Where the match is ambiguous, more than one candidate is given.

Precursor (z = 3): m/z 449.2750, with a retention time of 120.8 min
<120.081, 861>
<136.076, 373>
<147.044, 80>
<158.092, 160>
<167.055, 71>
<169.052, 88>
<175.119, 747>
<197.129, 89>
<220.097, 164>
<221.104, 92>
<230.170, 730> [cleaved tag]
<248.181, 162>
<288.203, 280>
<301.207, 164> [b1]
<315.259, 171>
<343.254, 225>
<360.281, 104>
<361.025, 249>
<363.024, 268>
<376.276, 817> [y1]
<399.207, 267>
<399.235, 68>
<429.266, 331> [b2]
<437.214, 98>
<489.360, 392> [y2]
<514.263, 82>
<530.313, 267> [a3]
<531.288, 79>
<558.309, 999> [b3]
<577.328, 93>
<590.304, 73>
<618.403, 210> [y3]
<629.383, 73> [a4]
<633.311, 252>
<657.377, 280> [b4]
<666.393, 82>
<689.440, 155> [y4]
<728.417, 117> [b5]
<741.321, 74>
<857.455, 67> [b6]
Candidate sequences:
1) (tmt)-AQEVAELK(tmt) 99%
Modifications: a TMT 6/10/11-plex tag on the N-terminus and a TMT 6/10/11-plex tag on K8
Theoretical neutral mass: 1344.8019 Da
Precursor error: +1.0 ppm
Cleavages seen: 7 of 7
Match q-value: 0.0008
Order taken from the database: none

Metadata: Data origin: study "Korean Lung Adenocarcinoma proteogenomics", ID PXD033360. The sample was obtained from Homo sapiens. Digested with trypsin. Data were collected with HCD fragmentation on Q Exactive.